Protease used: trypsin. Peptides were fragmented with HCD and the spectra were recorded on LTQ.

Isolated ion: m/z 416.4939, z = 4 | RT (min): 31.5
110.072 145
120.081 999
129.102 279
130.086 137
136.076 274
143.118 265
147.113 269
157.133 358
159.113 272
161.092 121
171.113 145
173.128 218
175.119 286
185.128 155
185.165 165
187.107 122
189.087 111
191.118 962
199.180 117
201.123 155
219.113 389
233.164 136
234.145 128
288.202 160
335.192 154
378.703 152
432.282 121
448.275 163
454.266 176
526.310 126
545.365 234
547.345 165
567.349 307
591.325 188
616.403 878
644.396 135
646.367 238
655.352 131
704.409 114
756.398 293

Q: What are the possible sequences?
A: KPEVIVAAVTETHIR
Posterior probability: 0.99

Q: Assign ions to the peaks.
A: 175.119 is y1, 288.202 is y2, 526.310 is y4, 655.352 is y5, 756.398 is y6, 378.703 is y6++, 454.266 is b4, 567.349 is b5, 646.367 is y12-NH3++, 110.072 is immonium H

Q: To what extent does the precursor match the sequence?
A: Error in ppm: 0.0 (calculated m/z 416.4939).

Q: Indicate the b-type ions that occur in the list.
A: b4 and b5.

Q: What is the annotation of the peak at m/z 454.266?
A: The identity of the m/z 454.266 peak is b4: the first 4 residues (KPEV), charge 1+.

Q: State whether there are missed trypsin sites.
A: It has none.